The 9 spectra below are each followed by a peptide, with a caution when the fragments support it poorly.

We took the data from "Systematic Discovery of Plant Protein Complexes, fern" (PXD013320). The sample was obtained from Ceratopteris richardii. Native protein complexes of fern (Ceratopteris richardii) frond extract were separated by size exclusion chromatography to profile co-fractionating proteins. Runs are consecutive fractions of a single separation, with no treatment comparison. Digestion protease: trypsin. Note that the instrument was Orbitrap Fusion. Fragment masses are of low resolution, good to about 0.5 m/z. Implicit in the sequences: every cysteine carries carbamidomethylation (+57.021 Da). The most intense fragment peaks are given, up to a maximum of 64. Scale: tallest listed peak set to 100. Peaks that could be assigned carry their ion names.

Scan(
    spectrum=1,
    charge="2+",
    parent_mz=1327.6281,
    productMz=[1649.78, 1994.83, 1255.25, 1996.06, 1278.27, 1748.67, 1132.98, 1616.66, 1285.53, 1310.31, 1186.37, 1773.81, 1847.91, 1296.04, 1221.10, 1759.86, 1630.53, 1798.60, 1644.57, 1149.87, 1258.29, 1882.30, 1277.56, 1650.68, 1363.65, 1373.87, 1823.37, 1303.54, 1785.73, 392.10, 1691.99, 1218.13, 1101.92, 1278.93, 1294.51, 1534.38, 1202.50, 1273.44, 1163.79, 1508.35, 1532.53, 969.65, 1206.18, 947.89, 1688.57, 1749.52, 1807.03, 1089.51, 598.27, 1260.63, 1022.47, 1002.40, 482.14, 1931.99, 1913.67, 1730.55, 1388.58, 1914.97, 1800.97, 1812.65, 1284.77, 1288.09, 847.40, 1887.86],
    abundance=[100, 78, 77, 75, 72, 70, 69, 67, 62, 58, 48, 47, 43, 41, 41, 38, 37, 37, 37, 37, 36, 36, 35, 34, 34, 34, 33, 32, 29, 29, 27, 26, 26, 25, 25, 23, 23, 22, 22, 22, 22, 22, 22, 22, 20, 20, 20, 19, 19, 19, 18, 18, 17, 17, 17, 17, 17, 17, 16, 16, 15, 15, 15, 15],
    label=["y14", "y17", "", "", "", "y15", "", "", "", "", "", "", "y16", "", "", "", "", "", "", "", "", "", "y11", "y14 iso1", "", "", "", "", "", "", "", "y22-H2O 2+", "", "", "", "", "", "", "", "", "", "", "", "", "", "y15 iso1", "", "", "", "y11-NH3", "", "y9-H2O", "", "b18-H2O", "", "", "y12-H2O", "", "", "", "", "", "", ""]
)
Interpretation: AESNGTVFVVDQEQETSQTILDDK at M+1, fairly high, 90%
Formula: C111H177N29O46
Calculated mass: 2652.2402 Da
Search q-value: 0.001
Measured neutral mass: 2653.242 Da (M+1 peak)

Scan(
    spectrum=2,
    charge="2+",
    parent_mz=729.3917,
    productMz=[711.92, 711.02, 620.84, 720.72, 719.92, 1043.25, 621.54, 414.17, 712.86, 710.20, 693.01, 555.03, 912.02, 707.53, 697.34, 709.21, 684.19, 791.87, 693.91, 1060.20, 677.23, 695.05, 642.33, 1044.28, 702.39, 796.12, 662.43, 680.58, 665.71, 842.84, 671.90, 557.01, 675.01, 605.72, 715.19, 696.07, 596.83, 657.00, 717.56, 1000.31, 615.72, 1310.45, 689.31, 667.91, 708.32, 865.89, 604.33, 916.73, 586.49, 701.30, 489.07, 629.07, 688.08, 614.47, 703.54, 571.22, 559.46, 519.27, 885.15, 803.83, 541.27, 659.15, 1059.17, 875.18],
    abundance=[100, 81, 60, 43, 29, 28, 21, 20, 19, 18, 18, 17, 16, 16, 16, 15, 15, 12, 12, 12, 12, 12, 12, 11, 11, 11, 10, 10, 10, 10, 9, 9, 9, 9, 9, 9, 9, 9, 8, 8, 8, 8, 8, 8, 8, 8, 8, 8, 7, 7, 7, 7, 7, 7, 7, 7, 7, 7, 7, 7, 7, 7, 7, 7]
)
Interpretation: no reliable match
Measured neutral mass: 1456.769 Da

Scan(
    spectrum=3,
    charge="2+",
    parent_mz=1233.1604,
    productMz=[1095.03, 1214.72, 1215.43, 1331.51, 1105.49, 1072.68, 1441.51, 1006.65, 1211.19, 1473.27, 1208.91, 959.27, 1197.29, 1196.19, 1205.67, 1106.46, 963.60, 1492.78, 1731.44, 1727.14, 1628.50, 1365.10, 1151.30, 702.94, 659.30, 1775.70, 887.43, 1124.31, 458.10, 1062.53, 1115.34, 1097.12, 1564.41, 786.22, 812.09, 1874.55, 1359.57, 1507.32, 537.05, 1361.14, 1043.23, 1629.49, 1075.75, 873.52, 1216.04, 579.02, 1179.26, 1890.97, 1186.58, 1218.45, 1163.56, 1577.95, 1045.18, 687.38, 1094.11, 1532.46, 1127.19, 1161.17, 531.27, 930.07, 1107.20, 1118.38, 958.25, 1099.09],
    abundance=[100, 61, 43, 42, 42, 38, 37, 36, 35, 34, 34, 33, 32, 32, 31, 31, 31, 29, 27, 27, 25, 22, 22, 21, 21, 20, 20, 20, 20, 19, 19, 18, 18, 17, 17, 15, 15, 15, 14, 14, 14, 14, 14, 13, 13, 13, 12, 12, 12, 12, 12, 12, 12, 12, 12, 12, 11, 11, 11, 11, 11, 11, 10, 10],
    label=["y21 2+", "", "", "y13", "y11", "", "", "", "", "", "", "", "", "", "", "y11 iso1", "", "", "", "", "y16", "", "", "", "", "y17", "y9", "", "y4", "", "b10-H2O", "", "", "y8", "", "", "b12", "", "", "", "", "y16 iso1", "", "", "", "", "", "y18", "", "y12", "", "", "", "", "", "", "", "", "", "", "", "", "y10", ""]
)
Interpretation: LYPAEDFPTVLIFATGTGISPVR at M+1, high, 99%
Formula: C116H178N26O33
Calculated mass: 2463.3050 Da
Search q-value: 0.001
Measured neutral mass: 2464.306 Da (M+1 peak)

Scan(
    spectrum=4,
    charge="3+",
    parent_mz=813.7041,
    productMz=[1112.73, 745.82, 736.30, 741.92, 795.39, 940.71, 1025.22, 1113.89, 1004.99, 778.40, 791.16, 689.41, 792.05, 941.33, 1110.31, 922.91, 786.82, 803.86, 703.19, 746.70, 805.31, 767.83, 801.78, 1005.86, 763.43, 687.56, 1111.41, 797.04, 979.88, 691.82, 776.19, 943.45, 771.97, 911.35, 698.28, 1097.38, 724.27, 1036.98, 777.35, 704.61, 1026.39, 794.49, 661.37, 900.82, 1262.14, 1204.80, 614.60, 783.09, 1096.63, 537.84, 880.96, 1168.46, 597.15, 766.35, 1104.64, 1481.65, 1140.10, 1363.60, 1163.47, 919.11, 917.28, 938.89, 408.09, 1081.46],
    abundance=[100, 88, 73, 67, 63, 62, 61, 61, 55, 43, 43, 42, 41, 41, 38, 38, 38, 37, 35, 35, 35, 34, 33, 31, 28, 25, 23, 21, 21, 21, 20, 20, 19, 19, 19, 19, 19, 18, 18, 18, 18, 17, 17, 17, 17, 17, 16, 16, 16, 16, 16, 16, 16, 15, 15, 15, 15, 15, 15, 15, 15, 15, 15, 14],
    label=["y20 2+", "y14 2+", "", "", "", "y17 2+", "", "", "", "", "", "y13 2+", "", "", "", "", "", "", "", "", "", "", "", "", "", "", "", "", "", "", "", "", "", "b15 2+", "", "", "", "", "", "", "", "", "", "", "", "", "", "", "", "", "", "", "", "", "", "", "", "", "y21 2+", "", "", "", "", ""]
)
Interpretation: LTSQEMEEIEEFFHADAAAGGR at M+1, medium, 65%
Measured neutral mass: 2438.090 Da (M+1 peak)

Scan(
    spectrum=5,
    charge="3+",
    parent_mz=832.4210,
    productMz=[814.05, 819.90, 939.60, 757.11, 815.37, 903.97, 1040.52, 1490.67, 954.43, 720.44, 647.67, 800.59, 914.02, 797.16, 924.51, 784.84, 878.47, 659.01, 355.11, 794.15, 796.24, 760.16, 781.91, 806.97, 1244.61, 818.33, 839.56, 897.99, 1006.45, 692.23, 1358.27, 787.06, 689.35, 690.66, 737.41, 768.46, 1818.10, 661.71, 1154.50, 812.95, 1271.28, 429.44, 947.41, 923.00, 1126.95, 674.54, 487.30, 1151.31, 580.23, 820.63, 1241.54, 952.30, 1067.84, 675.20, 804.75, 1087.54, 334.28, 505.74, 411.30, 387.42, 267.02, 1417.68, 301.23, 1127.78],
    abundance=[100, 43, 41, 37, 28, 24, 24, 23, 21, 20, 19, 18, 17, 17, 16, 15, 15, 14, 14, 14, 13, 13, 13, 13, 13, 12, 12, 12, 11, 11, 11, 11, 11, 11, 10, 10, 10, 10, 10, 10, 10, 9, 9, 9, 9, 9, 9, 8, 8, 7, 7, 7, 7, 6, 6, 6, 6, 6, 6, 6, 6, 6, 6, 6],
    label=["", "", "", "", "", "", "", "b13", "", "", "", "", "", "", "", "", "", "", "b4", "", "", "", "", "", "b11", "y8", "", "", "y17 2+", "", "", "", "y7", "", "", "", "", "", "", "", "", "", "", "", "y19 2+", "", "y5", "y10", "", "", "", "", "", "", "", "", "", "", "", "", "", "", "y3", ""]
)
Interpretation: AAVIQTQQIYQVFWEAMADPGK at M+1, medium, 65%; alternatively AAVIQ[+0.9840]TQQIYQVFWEAMADPGK, very low, 15%
Measured neutral mass: 2494.241 Da (M+1 peak)

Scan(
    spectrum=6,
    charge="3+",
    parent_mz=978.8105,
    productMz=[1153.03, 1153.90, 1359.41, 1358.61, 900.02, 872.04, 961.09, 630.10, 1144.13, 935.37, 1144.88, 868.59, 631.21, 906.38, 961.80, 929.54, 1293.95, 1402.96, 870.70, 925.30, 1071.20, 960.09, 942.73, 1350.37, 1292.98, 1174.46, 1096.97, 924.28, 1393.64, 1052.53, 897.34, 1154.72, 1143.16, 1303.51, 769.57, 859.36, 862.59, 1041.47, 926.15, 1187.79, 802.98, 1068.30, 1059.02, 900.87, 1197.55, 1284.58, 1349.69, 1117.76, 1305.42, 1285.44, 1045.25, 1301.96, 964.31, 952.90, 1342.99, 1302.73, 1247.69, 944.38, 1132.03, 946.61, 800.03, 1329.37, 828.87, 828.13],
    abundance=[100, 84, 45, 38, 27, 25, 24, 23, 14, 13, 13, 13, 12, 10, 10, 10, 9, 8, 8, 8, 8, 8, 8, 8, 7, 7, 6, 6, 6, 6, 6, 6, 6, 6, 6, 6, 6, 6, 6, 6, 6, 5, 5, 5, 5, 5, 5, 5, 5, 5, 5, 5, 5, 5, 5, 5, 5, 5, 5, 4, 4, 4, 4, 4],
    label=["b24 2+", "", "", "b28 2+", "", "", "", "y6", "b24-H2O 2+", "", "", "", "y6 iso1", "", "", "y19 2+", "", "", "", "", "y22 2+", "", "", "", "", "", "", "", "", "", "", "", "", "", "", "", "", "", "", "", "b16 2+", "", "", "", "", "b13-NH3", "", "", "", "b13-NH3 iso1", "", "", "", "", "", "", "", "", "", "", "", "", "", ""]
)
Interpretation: TLLSPNPAPADSHTSDPGMTGSGIPNSISI, fairly high, 90%
Formula: C124H200N34O46S
Calculated mass: 2933.4077 Da
Precursor error: +0.7 ppm
Measured neutral mass: 2933.410 Da

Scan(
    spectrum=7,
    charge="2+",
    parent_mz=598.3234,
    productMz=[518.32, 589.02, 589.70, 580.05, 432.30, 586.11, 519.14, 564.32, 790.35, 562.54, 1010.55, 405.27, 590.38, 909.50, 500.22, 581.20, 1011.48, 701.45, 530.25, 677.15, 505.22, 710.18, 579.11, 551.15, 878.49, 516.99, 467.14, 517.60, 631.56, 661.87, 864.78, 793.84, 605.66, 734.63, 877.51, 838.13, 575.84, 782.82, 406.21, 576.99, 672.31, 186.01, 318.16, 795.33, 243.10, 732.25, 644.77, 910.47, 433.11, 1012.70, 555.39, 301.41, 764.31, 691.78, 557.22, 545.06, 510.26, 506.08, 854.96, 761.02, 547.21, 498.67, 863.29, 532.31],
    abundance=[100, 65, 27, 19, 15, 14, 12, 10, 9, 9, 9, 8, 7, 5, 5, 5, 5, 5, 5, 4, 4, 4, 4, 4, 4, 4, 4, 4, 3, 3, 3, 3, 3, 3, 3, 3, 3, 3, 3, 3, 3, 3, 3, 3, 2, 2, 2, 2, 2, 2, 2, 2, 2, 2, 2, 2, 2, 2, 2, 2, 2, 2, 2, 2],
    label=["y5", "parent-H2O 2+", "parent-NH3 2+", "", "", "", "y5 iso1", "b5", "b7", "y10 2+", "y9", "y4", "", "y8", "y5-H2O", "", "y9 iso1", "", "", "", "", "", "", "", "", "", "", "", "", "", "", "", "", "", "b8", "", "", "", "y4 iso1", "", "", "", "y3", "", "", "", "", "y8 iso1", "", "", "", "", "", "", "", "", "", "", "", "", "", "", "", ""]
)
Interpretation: ALTDYIISNGK at M+1, high, 99%
Formula: C53H87N13O18
Calculated mass: 1193.6292 Da
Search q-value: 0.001
Measured neutral mass: 1194.632 Da (M+1 peak)

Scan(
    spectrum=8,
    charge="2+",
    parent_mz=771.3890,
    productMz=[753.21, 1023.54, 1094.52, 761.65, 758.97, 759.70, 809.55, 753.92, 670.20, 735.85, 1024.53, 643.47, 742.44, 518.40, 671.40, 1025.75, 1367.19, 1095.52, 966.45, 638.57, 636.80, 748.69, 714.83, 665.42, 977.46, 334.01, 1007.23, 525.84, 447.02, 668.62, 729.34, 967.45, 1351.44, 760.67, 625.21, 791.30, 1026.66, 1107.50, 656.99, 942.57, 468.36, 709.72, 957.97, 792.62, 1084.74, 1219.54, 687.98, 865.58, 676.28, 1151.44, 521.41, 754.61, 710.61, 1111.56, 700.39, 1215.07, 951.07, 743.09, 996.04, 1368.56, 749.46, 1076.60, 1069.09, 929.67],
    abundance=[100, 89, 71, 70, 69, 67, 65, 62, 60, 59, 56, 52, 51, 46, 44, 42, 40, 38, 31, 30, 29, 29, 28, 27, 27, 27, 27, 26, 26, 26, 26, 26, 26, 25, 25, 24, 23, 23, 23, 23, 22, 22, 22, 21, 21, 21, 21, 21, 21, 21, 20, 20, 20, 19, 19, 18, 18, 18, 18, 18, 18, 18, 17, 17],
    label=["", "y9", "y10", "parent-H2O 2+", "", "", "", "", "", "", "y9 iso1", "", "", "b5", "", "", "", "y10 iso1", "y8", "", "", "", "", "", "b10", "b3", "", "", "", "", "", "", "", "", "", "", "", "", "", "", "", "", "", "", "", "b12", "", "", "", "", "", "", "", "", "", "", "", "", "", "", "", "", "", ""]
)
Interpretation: DAFIAGSSDIELFR at M+1, high, 99%
Formula: C69H105N17O23
Calculated mass: 1539.7569 Da
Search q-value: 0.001
Measured neutral mass: 1540.763 Da (M+1 peak)

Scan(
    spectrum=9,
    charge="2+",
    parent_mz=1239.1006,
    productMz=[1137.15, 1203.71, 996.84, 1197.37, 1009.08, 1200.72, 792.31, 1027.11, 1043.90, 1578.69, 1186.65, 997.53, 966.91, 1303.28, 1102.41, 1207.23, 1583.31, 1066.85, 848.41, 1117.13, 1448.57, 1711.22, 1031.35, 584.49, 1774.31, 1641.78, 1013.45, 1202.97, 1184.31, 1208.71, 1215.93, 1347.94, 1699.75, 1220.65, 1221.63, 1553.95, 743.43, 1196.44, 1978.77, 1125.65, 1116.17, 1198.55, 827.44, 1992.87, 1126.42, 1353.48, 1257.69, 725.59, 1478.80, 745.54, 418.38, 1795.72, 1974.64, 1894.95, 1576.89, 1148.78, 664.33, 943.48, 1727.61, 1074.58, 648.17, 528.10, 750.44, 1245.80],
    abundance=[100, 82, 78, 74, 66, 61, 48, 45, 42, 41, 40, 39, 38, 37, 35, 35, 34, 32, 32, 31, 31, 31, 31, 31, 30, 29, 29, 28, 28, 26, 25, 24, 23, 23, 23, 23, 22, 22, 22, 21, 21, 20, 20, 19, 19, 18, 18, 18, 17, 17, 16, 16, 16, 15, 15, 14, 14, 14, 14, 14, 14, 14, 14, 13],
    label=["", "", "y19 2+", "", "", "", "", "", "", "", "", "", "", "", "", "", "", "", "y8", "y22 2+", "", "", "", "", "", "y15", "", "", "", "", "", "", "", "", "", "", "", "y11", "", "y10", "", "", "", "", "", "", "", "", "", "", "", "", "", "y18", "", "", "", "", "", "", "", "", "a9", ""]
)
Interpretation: VGSGPSPPVGFQVAANYVAM[+15.9949]DPSGR at M+1, low, 55%
Measured neutral mass: 2476.187 Da (M+1 peak)